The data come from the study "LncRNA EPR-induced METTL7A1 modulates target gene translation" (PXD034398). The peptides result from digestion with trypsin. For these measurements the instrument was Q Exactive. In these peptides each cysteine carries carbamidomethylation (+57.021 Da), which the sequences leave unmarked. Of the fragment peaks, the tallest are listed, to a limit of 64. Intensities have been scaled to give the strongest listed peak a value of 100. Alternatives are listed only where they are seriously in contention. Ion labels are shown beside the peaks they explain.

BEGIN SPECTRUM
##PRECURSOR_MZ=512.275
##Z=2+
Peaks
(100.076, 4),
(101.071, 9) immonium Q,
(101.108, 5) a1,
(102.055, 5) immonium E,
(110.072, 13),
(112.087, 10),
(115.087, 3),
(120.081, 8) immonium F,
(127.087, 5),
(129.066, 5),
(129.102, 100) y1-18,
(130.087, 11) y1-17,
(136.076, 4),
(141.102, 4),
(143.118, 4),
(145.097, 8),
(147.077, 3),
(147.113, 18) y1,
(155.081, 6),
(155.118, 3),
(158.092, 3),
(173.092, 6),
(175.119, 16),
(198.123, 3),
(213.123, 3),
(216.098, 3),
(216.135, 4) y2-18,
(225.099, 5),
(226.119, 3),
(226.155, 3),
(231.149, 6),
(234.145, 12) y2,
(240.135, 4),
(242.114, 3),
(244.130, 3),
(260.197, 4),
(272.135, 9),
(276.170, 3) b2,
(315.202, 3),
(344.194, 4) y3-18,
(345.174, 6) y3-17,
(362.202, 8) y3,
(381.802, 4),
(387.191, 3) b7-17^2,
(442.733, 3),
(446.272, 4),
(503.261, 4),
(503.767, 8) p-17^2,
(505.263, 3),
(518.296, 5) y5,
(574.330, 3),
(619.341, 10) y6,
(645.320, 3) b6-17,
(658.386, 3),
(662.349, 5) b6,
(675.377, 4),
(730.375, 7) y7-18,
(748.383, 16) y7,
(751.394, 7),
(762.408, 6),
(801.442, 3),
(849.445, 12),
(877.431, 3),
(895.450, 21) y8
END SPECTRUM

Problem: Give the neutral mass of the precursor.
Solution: Using (m/z − 1.00728) × 2, the mass is 1022.535 Da.

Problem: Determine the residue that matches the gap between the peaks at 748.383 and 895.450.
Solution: Delta = 147.067; match: phenylalanine (F) (residue mass 147.068).

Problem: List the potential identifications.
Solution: {"KFETGVQSK": 0.99}

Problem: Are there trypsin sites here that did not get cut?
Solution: 1: after K1.

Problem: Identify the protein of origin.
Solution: Junctional cadherin 5-associated protein (Jcad, Q5DTX6), residues 560 to 568.

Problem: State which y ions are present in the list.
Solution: y1, y2, y3, y5, y6, y7 and y8.

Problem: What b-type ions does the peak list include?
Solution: b2 and b6.